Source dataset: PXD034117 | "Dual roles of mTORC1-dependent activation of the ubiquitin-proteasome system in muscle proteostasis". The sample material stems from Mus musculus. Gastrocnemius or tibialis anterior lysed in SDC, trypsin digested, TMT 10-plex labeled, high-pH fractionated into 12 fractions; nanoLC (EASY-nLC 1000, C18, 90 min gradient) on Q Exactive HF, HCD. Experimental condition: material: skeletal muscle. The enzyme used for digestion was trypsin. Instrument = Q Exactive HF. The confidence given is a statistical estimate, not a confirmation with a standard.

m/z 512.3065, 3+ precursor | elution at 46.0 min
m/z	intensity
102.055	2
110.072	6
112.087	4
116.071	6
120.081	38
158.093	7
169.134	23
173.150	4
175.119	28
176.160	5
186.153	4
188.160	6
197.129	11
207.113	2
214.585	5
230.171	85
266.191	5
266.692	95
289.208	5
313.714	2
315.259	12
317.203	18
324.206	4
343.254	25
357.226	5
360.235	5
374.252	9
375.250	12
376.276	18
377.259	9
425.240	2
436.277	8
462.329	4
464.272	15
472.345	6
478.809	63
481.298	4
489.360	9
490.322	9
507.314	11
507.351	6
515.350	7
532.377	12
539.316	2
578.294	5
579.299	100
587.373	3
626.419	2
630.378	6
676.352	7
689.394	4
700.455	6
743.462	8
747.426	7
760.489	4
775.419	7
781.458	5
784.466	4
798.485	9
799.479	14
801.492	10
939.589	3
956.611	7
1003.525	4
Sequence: [TMT6plex]-SFDPVLDK[TMT6plex]R [99%]
Elemental formula: C64[13C]8H117N15[15N]2O19 | Error: +3.6 ppm | Intensity explained: 69% | Backbone bonds with an ion: 8 of 8 | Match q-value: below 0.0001 | Precursor neutral mass: 1533.898 Da | Stretches of unproven order: none
Peak identities: b3 (579.299), y2^2 (266.692), cleaved tag (230.171), y6^2 (478.809), imm(F) (120.081), y1 (175.119), internal-PV-CO (169.134), b1 (317.203), b2 (464.272), y2 (532.377), internal-PV (197.129), a2 (436.277), y4-NH3 (743.462), y2-NH3 (515.350), b5 (775.419), a5 (747.426), y6 (956.611), b4 (676.352), y1-NH3 (158.093), y3-NH3 (630.378), a1 (289.208), b7 (1003.525), y3^2 (324.206), y4 (760.489), imm(R-NH3) (112.087), y6-NH3 (939.589), internal-DPVL (425.240)